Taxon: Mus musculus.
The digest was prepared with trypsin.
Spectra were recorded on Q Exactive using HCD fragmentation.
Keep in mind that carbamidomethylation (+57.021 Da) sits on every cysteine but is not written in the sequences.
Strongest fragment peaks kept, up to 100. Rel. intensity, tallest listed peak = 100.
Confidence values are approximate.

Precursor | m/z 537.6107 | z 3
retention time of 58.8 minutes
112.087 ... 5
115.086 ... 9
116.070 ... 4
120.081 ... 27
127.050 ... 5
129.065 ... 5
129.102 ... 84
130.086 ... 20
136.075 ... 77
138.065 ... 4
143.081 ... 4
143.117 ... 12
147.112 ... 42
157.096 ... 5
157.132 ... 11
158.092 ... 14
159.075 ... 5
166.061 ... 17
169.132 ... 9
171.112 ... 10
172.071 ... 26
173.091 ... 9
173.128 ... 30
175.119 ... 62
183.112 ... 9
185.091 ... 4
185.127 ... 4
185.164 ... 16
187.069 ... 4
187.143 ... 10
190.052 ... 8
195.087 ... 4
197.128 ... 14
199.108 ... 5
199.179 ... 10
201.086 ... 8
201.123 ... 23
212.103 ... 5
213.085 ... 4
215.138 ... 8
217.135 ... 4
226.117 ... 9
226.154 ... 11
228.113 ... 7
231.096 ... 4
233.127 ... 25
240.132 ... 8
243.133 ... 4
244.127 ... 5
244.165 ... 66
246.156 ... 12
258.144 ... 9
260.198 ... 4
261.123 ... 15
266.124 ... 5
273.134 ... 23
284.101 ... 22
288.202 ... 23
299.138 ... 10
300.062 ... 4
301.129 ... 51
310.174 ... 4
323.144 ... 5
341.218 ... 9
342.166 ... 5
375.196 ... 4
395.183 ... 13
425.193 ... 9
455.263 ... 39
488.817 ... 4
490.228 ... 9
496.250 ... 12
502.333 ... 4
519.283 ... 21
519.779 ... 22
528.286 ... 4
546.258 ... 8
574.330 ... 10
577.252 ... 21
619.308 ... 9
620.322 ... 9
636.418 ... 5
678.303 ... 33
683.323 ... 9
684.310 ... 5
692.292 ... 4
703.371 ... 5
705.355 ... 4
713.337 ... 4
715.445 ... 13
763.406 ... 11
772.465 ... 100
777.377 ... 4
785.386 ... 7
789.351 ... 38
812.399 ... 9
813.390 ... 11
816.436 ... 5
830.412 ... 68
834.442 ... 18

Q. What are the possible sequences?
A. ASVHTPVAAVTSDEAR 0.99

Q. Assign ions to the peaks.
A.
112.087 → imm. R-NH3
158.092 → y1-NH3
159.075 → b2
175.119 → y1
240.132 → b3-H2O
246.156 → y2
258.144 → b3
375.196 → y3
490.228 → y4
496.250 → b5
577.252 → y5
678.303 → y6
683.323 → b14++
763.406 → b8
777.377 → y7
816.436 → b9-H2O
834.442 → b9
Likely also present: YHGNVTLLR (2+), giving y2 288.202, b2 301.129, y4 502.333, y6 715.445, y7 772.465, b7 785.386